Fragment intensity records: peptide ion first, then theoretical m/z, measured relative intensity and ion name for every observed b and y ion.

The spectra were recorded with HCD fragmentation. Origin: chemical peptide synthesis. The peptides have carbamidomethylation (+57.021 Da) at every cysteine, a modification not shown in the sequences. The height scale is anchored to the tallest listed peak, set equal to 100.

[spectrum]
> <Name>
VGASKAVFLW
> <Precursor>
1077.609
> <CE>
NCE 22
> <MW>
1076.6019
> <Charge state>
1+
ProductMz,Height,label
315.166,1,b4+
443.261,6,b5+
514.298,11,b6+
613.367,40,b7+
760.435,38,b8+
763.450,2,y6+
850.482,3,y7+
873.519,100,b9+
921.519,2,y8+

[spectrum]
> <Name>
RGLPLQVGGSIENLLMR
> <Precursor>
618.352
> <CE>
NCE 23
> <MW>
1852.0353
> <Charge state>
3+
ProductMz,Height,label
175.119,29,y1+
212.637,3,b4++
269.179,5,b5++
306.159,21,y2+
327.214,19,b3+
333.208,60,b6++
382.742,36,b7++
419.243,19,y3+
439.764,17,b9++
444.752,5,y7++
483.280,59,b10++
516.779,3,y9++
545.290,16,y10++
594.824,40,y11++
604.343,19,b12++
646.370,40,y5+
658.853,17,y12++
661.365,14,b13++
665.409,100,b6+
715.395,16,y13++
717.907,21,b14++
764.478,31,b7+
775.413,93,y6+
888.497,17,y7+
965.553,21,b10+
975.529,16,y8+
1032.551,33,y9+
1089.572,60,y10+
1188.641,17,y11+

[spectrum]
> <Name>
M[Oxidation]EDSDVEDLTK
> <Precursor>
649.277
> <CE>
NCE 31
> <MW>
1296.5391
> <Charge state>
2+
ProductMz,Height,label
147.113,41,y1+
248.160,55,y2+
277.085,53,b2+
361.245,32,y3+
392.112,33,b3+
476.271,45,y4+
479.144,9,b4+
594.171,11,b5+
605.314,58,y5+
693.240,4,b6+
704.383,50,y6+
819.409,35,y7+
906.441,65,y8+
937.309,4,b8+
1021.468,100,y9+
1150.511,26,y10+

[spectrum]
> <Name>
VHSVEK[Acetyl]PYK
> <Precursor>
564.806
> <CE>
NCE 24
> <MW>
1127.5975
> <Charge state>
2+
ProductMz,Height,label
147.113,3,y1+
237.135,66,b2+
324.167,7,b3+
407.229,12,y3+
423.235,2,b4+
515.272,57,y8++
552.278,3,b5+
577.334,7,y4+
706.377,6,y5+
722.383,7,b6+
805.445,12,y6+
892.477,100,y7+
982.499,3,b8+
1029.536,1,y8+

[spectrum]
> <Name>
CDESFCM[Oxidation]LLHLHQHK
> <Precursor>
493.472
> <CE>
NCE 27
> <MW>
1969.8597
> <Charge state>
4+
ProductMz,Height,label
147.113,9,y1+
276.065,20,b2+
284.172,4,y2+
400.220,30,y6++
405.107,19,b3+
412.230,4,y3+
444.894,28,y10+++
456.762,30,y7++
492.139,56,b4+
513.304,60,y8++
549.289,16,y4+
586.821,100,y9++
639.208,12,b5+
662.373,14,y5+
666.837,83,y10++
740.371,5,y11++
783.887,5,y12++
799.432,10,y6+
912.516,3,y7+

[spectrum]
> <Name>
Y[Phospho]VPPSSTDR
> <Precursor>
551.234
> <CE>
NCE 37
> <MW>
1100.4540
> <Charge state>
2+
ProductMz,Height,label
175.119,11,y1+
331.659,45,y6++
343.105,2,b2+
380.185,100,y7++
391.194,1,y3+
478.226,7,y4+
565.258,23,y5+
662.310,83,y6+
759.363,41,y7+

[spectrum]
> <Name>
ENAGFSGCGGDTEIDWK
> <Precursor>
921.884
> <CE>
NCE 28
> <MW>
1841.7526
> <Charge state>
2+
ProductMz,Height,label
147.113,20,y1+
244.093,30,b2+
315.130,15,b3+
333.192,77,y2+
372.151,18,b4+
448.219,77,y3+
519.220,18,b5+
561.303,33,y4+
590.751,4,y10++
662.777,11,y12++
663.273,4,b7+
690.346,13,y5+
736.312,5,y13++
791.393,27,y6+
800.341,29,y15++
823.304,4,b8+
857.362,4,y16++
963.442,24,y8+
1020.463,76,y9+
1180.494,29,y10+
1237.515,92,y11+
1324.547,100,y12+
1471.616,15,y13+
1510.575,5,b15+
1528.637,20,y14+

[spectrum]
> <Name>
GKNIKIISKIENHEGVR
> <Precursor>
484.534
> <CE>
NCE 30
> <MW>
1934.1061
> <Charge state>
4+
ProductMz,Height,label
175.119,27,y1+
186.124,51,b2+
271.176,4,b5++
274.187,2,y2+
299.159,20,y5++
300.167,14,b3+
318.498,2,y8+++
327.719,21,b6++
328.218,7,b9+++
331.209,54,y3+
356.180,21,y6++
361.196,4,y9+++
384.261,9,b7++
390.207,9,y10+++
413.251,26,b4+
420.702,11,y7++
427.777,2,b8++
427.902,12,y11+++
460.251,50,y4+
465.597,12,y12+++
477.244,42,y8++
491.824,5,b9++
492.628,12,b13+++
508.295,30,y13+++
535.642,11,b14+++
545.990,13,y14+++
548.366,3,b10++
554.649,3,b15+++
584.004,100,y15+++
584.807,99,y10++
597.310,12,y5+
612.887,4,b11++
641.349,63,y11++
654.430,20,b6+
669.909,4,b12++
697.891,35,y12++
711.353,13,y6+
738.438,5,b13++
761.939,23,y13++
767.514,3,b7+
840.396,19,y7+
854.546,2,b8+
953.480,15,y8+
1081.575,2,y9+
1168.607,4,y10+

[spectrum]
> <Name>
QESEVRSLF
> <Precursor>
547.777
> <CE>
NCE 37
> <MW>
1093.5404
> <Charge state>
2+
ProductMz,Height,label
166.086,100,y1+
258.108,5,b2+
279.170,6,y2+
345.140,4,b3+
465.238,13,b8++
522.303,30,y4+
621.372,65,y5+
750.414,24,y6+
837.446,99,y7+
966.489,23,y8+

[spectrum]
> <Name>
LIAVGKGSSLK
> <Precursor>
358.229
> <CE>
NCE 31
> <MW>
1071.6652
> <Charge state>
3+
ProductMz,Height,label
147.113,38,y1+
227.175,13,b2+
260.197,7,y2+
298.213,2,b3+
310.192,6,y6++
338.703,34,y7++
347.229,6,y3+
388.237,40,y8++
423.756,41,y9++
434.261,6,y4+
480.298,8,y10++
491.282,46,y5+
619.377,9,y6+
676.399,100,y7+
775.467,19,y8+
846.504,8,y9+

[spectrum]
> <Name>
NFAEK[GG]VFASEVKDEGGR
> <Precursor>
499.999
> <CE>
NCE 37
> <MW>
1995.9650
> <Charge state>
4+
ProductMz,Height,label
175.119,30,y1+
232.140,4,y2+
262.119,26,b2+
289.162,23,y3+
297.151,10,y8+++
331.167,22,y6++
333.156,16,b3+
380.701,29,y7++
418.204,59,y4+
445.222,7,y8++
488.738,68,y9++
524.257,51,y10++
533.231,100,y5+
597.791,49,y11++
647.325,17,y12++
661.326,92,y6+
760.395,50,y7+
768.394,5,y13++
889.437,12,y8+
976.469,28,y9+
1047.506,17,y10+
1194.575,8,y11+

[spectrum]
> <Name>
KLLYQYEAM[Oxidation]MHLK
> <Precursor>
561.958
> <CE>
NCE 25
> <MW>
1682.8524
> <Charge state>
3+
ProductMz,Height,label
147.113,26,y1+
242.186,11,b2+
260.197,21,y2+
323.700,11,b5++
338.169,5,y5++
355.270,21,b3+
373.688,26,y6++
397.256,11,y3+
438.209,16,y7++
469.753,11,b7++
505.271,5,b8++
518.334,32,b4+
519.741,16,y8++
528.296,21,y4+
583.770,11,y9++
646.392,68,b5+
665.302,32,y10++
675.332,32,y5+
712.839,21,b11++
721.844,47,y11++
746.369,100,y6+
769.381,21,b12++
778.386,53,y12++
809.456,42,b6+
875.411,47,y7+
938.498,21,b7+
1009.535,5,b8+
1038.475,32,y8+

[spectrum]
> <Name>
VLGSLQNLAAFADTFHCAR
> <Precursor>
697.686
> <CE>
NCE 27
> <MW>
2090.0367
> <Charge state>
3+
ProductMz,Height,label
175.119,2,y1+
213.160,34,b2+
246.156,1,y2+
270.181,6,b3+
272.126,1,y4++
357.213,6,b4+
396.185,2,y6++
406.187,5,y3+
470.297,3,b5+
489.217,3,y8++
543.246,7,y4+
562.751,6,y9++
598.269,8,y10++
633.788,22,y11++
690.314,14,y5+
747.351,22,y13++
791.362,7,y6+
811.381,26,y14++
825.483,1,b8+
867.923,13,y15++
906.389,9,y7+
911.439,9,y16++
939.949,100,y17++
967.557,1,b10+
977.426,13,y8+
996.491,8,y18++
1124.494,13,y9+
1195.531,16,y10+
1266.568,13,y11+
1379.652,3,y12+
1493.695,2,y13+

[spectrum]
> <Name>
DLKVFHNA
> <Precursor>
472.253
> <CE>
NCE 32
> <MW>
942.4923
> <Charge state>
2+
ProductMz,Height,label
204.098,53,y2+
229.118,29,b2+
341.157,100,y3+
357.213,27,b3+
358.198,56,y6++
370.708,71,b6++
414.740,30,y7++
427.730,22,b7++
456.282,30,b4+
488.225,66,y4+
587.294,93,y5+
603.350,30,b5+
715.389,89,y6+
740.409,44,b6+